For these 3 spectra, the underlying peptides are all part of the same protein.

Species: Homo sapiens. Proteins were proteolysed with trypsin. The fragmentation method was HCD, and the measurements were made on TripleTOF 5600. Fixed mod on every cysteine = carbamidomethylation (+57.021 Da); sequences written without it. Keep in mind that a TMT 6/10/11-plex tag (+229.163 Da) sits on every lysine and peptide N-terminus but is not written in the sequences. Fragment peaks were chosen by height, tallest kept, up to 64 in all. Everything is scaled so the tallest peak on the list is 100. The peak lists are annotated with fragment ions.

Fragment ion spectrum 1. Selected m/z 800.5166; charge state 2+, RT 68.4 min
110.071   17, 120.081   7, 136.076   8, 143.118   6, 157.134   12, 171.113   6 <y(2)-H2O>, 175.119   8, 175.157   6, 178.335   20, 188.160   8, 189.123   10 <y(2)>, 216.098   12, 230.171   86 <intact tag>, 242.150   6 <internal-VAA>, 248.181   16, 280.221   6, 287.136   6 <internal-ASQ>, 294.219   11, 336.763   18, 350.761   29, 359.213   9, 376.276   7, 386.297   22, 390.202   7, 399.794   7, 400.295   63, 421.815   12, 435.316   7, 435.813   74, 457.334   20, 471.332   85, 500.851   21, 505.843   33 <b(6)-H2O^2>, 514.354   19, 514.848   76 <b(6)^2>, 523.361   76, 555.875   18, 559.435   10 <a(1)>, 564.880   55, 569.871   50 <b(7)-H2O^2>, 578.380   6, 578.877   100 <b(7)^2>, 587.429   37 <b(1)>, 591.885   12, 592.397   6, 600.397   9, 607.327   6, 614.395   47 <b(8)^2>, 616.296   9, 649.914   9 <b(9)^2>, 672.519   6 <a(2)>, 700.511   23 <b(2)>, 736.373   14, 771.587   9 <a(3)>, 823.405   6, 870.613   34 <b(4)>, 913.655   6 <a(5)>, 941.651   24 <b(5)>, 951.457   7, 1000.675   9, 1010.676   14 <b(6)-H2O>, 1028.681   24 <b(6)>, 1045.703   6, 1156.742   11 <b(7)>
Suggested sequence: KLVAASQAALGL (very strong)

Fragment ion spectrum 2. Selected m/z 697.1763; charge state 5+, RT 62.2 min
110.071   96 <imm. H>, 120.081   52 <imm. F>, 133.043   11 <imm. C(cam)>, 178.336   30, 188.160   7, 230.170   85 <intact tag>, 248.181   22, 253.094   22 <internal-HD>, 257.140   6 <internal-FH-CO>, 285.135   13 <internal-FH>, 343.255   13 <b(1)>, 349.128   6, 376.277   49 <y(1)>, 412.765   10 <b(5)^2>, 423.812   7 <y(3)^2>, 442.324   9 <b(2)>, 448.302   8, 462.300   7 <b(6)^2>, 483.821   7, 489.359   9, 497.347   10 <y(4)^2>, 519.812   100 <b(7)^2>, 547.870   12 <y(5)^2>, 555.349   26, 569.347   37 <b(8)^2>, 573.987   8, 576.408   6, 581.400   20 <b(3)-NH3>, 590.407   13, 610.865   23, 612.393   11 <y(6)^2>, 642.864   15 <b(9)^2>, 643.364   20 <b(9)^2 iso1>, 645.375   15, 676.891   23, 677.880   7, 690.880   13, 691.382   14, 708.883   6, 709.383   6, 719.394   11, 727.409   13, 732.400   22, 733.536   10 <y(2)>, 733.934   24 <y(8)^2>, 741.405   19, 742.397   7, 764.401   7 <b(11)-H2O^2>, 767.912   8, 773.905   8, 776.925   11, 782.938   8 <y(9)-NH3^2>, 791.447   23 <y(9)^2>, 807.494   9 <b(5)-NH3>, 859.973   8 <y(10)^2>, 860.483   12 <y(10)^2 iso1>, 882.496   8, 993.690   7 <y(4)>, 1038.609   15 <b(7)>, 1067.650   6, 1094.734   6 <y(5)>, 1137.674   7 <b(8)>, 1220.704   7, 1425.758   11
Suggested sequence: LVRPEVDVM(ox)CTAFHDNEETFLKK (very strong)

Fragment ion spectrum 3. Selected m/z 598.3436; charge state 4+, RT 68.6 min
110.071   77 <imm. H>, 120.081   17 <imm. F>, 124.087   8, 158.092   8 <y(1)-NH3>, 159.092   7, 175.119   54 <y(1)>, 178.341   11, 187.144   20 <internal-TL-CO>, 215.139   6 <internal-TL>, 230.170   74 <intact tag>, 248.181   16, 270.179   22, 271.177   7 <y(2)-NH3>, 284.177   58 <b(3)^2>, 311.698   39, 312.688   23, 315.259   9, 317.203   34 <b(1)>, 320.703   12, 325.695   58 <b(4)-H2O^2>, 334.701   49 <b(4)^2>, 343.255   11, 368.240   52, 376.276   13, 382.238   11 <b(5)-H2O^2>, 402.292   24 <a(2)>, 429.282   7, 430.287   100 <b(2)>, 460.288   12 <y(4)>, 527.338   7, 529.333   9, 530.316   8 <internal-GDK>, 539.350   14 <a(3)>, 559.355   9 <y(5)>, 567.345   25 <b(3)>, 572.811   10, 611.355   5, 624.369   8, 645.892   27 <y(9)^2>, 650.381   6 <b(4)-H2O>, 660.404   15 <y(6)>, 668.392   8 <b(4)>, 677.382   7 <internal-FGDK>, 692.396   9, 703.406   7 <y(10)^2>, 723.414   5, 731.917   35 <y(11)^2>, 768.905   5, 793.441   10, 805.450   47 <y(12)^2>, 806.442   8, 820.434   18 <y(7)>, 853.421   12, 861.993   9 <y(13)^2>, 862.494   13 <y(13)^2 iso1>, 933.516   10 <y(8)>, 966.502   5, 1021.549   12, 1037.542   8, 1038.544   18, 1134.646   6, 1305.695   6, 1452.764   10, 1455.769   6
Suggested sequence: SLHTLFGDKLCTVATLR (strong)

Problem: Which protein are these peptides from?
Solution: Albumin (ALB, P02768).

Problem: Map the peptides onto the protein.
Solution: SLHTLFGDKLCTVATLR (89-105), LVRPEVDVMCTAFHDNEETFLKK (139-161), KLVAASQAALGL (598-609).

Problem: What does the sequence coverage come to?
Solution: They account for 52 of the protein's 609 residues (9%).